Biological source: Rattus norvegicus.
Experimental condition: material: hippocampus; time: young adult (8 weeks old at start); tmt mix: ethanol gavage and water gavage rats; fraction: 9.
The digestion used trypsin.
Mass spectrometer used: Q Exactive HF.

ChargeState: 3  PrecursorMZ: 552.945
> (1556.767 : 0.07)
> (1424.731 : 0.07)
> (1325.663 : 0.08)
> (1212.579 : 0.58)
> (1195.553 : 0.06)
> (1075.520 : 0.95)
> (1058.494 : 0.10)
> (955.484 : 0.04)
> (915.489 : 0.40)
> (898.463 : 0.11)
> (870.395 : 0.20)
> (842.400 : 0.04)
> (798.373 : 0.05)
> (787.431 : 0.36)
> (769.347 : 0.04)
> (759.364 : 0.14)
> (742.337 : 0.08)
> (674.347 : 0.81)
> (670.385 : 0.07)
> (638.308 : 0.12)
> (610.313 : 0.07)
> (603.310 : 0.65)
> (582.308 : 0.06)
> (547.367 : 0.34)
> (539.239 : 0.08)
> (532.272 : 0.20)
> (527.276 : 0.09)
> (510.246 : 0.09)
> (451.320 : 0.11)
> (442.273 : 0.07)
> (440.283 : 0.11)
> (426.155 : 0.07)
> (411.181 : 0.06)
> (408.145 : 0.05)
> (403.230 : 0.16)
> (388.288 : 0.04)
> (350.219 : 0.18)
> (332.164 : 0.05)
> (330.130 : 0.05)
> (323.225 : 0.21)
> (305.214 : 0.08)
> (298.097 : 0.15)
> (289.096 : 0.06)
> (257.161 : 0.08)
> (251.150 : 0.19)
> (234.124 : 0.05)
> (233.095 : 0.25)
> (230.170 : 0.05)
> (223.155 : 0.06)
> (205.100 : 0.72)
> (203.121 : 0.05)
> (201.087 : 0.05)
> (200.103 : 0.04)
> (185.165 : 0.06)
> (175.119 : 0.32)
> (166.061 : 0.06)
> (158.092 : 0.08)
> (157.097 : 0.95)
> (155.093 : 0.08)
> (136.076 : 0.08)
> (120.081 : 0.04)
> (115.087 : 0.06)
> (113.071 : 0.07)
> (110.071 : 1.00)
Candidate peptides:
  TMVLHC(+57.02)QLAAEEVR (0.99)
Calculated monoisotopic mass: 1655.8123 Da | Matched intensity: 72% | Backbone bonds with an ion: 11 of 13 | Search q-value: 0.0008 | Source protein: C2CD2-like (C2cd2l, F7EUW3) | Location: 149-162 | Taxon: Rattus norvegicus | Precursor neutral mass: 1655.813 Da | Residues the ladder does not order: T1-M2, E12-V13
Matched peaks:
mz,ion
110.071,imm H
158.092,y(1)-NH3
175.119,y(1)
201.087,AE internal
205.100,a(2)
223.155,LH-CO internal
233.095,b(2)
251.150,LH internal
257.161,y(2)-NH3
289.096,C(+57.02)Q internal
298.097,HC(+57.02) internal
330.130,AEE internal
332.164,b(3)
350.219,VLH internal
403.230,y(3)
411.181,LHC(+57.02) internal
426.155,HC(+57.02)Q internal
510.246,VLHC(+57.02) internal
532.272,y(4)
539.239,LHC(+57.02)Q internal
582.308,b(5)
603.310,y(5)
674.347,y(6)
742.337,b(6)
787.431,y(7)
842.400,a(7)
870.395,b(7)
898.463,y(8)-NH3
915.489,y(8)
1058.494,y(9)-NH3
1075.520,y(9)
1195.553,y(10)-NH3
1212.579,y(10)
1325.663,y(11)
1424.731,y(12)